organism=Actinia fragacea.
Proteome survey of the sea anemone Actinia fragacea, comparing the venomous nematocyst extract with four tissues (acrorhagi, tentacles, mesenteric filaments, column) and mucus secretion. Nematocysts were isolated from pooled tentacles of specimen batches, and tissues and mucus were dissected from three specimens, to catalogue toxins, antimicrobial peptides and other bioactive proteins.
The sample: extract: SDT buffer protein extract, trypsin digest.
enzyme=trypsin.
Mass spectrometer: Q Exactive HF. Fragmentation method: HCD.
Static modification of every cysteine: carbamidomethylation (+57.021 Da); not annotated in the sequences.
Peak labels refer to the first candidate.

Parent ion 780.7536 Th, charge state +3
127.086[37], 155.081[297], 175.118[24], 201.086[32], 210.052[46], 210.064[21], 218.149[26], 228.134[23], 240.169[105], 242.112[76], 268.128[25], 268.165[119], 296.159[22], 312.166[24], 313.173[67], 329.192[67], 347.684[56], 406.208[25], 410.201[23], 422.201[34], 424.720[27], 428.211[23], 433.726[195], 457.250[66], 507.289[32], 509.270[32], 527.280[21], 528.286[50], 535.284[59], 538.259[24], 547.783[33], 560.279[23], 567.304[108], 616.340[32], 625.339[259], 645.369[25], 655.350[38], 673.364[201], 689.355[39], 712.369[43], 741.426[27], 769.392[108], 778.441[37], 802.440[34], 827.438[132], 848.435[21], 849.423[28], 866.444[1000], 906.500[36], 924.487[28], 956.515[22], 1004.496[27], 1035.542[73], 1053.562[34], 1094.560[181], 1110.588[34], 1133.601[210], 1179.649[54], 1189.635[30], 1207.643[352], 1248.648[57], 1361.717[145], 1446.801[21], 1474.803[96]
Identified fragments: 175.118 is y1 +R, 329.192 is y3 +PG, 457.250 is y5 +GA, 528.286 is y6 +A, 625.339 is y7 +P, 313.173 is y7²⁺, 712.369 is y8 +S, 769.392 is y9 +G, 866.444 is y10 +P, 433.726 is y10²⁺, 1133.601 is y13 +PGL, 567.304 is y13²⁺, 155.081 is b2 +GP, 406.208 is b5 +PGP, 560.279 is b7 +PG, 673.364 is b8 +L, 827.438 is b10 +PG, 924.487 is b11 +P, 1094.560 is b13 +P[Oxidation]G, 1207.643 is b14 +L, 1361.717 is b16 +PG, 1474.803 is b17 +L, 312.166 is y3-NH3, 347.684 is y8-H2O²⁺, 848.435 is y10-H2O, 849.423 is y10-NH3, 424.720 is y10-H2O²⁺, 655.350 is b8-H2O, 1189.635 is b14-H2O, 127.086 is a2, 645.369 is a8, 1179.649 is a14, 1446.801 is a17, 242.112 is internal PGS, 268.128 is internal GPP[Oxidation], 268.165 is internal PGL, 410.201 is internal PGSPA, 422.201 is internal PGPP[Oxidation]G, 509.270 is internal PGLPGS, 535.284 is internal PGPP[Oxidation]GL
Best hit: GPPGPPGLPGPP[Oxidation]GLPGLPGSPAGAPGR
Confidence: moderate
Observed mass: 2339.239 Da